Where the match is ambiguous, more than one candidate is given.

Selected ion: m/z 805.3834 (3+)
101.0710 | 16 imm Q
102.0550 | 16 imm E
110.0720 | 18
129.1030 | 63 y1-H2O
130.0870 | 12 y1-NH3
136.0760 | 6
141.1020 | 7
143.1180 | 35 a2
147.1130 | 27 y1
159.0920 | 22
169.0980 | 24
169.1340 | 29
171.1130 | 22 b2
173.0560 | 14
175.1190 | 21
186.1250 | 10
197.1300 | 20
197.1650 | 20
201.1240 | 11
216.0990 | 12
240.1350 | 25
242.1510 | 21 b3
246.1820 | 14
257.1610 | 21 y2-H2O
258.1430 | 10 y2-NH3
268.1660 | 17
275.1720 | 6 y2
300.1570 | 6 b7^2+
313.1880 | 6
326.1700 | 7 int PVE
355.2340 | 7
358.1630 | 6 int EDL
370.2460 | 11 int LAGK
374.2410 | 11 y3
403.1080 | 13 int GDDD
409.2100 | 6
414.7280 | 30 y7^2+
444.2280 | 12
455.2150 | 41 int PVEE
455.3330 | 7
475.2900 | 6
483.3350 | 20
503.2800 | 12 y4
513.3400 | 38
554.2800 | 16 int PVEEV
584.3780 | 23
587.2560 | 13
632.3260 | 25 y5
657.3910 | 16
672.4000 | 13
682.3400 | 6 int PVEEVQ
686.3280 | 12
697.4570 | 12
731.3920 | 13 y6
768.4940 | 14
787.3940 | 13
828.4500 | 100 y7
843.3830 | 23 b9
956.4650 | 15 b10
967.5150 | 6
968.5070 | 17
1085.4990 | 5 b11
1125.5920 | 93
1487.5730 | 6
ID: GLAGKGDEDLEGDDDVPVEEVQK 90%
PTMs: none
Molecular formula: C100H160N26O43
Precursor error: +6.3 ppm
Share of listed intensity explained: 49%
Bonds covered: 13 of 22
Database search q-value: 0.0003
Source protein: RWD domain-containing protein (NCU09381, Q7SCW3)
Protein's organism: Neurospora crassa
Observed mass: 2413.128 Da
Residues whose order the peaks leave open: G1-L2, G4-D7, E8-D9, G12-V16

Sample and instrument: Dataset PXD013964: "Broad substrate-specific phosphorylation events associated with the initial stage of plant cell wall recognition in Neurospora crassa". The biological source of the sample is Neurospora crassa. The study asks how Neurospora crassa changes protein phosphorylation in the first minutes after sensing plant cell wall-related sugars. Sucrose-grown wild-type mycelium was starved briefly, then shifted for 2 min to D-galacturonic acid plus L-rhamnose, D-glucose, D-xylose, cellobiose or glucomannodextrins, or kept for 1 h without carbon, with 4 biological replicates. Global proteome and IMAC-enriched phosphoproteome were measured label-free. Sample conditions: strain: FGSC 2489; genotype: wild type; medium: Vogel's salts, pre-grown on 2% sucrose; treatment: cellobiose; dose: 0.5%; time: 2 minute. Cleaved with trypsin. Spectrometer: Q Exactive.